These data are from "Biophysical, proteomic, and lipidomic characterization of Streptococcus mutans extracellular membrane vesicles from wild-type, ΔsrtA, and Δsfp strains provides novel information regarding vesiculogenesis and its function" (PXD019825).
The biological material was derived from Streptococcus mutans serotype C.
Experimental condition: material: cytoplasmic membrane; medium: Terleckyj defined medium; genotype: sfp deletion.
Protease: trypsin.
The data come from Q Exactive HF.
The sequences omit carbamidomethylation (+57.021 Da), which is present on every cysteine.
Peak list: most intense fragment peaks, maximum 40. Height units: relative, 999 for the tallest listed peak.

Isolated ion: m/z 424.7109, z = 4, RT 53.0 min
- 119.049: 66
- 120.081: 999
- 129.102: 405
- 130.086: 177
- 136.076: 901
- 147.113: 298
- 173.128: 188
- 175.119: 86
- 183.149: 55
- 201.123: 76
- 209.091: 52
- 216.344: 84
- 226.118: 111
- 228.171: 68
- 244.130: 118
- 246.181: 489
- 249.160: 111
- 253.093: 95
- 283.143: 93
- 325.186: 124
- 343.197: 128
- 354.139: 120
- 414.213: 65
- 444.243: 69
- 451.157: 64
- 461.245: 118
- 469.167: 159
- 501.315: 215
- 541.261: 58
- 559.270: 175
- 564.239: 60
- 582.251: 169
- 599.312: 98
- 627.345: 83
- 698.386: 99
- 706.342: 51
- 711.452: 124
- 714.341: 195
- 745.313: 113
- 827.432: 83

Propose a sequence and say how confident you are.
DKVTDFYLDHTDVK [0.99]

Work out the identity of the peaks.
{"imm(F)": 120.081, "imm(Y)": 136.076, "y2": 246.181, "y1-H2O": 129.102, "y1": 147.113, "y6": 714.341, "int(VT-CO)": 173.128, "y1-NH3": 130.086, "b5": 559.270, "int(DHTD)": 469.167, "b3": 343.197, "b3-H2O": 325.186, "int(DHT)": 354.139, "b2": 244.130, "b2-H2O": 226.118, "y5": 599.312, "int(DH)": 253.093, "y7": 827.432, "int(VT)": 201.123, "b4": 444.243, "y2-H2O": 228.171, "y7(2+)": 414.213, "b5-H2O": 541.261, "b6": 706.342}